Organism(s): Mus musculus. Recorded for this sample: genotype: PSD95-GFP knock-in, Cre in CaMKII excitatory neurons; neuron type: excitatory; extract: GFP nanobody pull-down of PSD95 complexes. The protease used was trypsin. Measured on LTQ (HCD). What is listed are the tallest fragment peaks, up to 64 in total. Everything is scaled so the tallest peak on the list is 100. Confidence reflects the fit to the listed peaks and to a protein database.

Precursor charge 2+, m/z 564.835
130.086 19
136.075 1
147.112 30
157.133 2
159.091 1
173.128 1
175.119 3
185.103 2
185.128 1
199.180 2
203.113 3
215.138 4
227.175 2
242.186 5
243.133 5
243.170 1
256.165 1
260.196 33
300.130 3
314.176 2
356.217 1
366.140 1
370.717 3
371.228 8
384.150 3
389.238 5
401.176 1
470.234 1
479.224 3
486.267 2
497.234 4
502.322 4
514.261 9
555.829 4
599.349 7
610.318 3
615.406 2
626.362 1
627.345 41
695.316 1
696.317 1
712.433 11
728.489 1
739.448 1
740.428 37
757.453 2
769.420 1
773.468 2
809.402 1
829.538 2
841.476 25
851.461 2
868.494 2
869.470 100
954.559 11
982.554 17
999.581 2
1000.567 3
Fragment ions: {"147.112": "y1", "260.196": "y2", "389.238": "y3", "502.322": "y4", "615.406": "y5", "514.261": "b5", "627.345": "b6", "314.176": "b6^2+", "740.428": "b7", "370.717": "b7^2+", "869.470": "b8", "982.554": "b9", "130.086": "y1-NH3", "242.186": "y2-H2O", "243.170": "y2-NH3", "371.228": "y3-H2O", "497.234": "b5-NH3", "610.318": "b6-NH3", "851.461": "b8-H2O", "486.267": "a5", "599.349": "a6", "712.433": "a7", "841.476": "a8", "954.559": "a9", "555.829": "p-H2O^2+", "199.180": "LL-CO internal", "215.138": "LE-CO internal", "227.175": "LL internal", "243.133": "LE internal", "356.217": "LLE internal"}
Candidate sequences:
1) GEAQKLLELK [firm]
PTMs: none
Calculated monoisotopic mass: 1127.6550 Da
Backbone bonds with an ion: 5 of 9
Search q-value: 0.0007
Protein match: Msx2-interacting protein (Spen, Q62504)
Precursor neutral mass: 1127.655 Da